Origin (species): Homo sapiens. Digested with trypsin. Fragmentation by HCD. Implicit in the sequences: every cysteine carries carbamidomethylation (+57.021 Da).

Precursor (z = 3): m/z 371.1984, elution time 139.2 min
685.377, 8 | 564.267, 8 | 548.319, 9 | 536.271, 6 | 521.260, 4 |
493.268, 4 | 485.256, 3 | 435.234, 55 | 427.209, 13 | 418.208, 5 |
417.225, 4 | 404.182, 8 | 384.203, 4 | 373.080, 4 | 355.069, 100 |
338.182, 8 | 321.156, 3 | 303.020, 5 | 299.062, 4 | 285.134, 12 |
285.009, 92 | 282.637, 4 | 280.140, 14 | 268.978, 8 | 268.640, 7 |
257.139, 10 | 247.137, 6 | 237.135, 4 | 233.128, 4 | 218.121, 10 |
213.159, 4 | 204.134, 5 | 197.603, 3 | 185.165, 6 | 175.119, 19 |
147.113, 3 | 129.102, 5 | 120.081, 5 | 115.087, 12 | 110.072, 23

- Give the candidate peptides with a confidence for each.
  (carb)-VHFHLPYR (99%)

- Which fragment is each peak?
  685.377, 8 y5 | 564.267, 8 b4 | 548.319, 9 y4 | 536.271, 6 a4 | 521.260, 4 unassigned |
493.268, 4 unassigned | 485.256, 3 y7++ | 435.234, 55 y3 | 427.209, 13 b3 | 418.208, 5 y3-NH3 |
417.225, 4 y3-H2O | 404.182, 8 unassigned | 384.203, 4 unassigned | 373.080, 4 unassigned | 355.069, 100 unassigned |
338.182, 8 y2 | 321.156, 3 y2-NH3 | 303.020, 5 unassigned | 299.062, 4 unassigned | 285.134, 12 unassigned |
285.009, 92 unassigned | 282.637, 4 b4++ | 280.140, 14 b2 | 268.978, 8 unassigned | 268.640, 7 unassigned |
257.139, 10 unassigned | 247.137, 6 unassigned | 237.135, 4 unassigned | 233.128, 4 unassigned | 218.121, 10 y3++ |
213.159, 4 unassigned | 204.134, 5 unassigned | 197.603, 3 unassigned | 185.165, 6 unassigned | 175.119, 19 y1 |
147.113, 3 unassigned | 129.102, 5 unassigned | 120.081, 5 imm(F) | 115.087, 12 a1 | 110.072, 23 imm(H)

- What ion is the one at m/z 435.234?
  The signal at m/z 435.234 is annotated y3: the last 3 residues (PYR), charge 1+.

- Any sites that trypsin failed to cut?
  None present.